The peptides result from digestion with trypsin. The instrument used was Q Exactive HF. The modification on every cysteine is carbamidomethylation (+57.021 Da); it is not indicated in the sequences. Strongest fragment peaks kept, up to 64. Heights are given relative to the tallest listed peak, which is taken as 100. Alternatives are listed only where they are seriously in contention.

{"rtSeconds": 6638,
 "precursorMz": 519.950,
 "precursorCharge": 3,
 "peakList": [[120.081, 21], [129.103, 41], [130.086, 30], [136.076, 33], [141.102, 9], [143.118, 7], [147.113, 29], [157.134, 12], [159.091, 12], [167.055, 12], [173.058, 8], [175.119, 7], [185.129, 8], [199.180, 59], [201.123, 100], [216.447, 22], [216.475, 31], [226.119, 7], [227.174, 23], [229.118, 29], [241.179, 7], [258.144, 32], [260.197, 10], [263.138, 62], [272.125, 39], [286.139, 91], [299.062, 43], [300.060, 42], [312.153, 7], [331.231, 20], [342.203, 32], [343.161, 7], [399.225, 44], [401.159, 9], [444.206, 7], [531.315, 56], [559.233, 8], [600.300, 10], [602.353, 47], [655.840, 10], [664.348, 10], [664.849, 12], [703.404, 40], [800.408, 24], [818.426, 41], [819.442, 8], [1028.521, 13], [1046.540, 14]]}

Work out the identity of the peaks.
[(129.10, "y1-H2O"), (130.09, "y1-NH3"), (147.11, "y1"), (157.13, "AI-CO internal"), (173.06, "b2"), (185.13, "AI internal"), (199.18, "II-CO internal"), (201.12, "ID-CO internal"), (227.17, "II internal"), (229.12, "ID internal"), (258.14, "a3"), (260.20, "y2"), (272.13, "AAE internal"), (286.14, "b3"), (331.23, "y3"), (342.20, "IID internal"), (343.16, "AAEA internal"), (399.23, "b4"), (531.32, "y5"), (602.35, "y6"), (703.40, "y7"), (800.41, "y8-H2O"), (818.43, "y8"), (1028.52, "y10-H2O"), (1046.54, "y10")]

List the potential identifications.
{"DGIIIDIDTAAEAIK": "very strong"}

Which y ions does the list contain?
y1, y2, y3, y5, y6, y7, y8 and y10.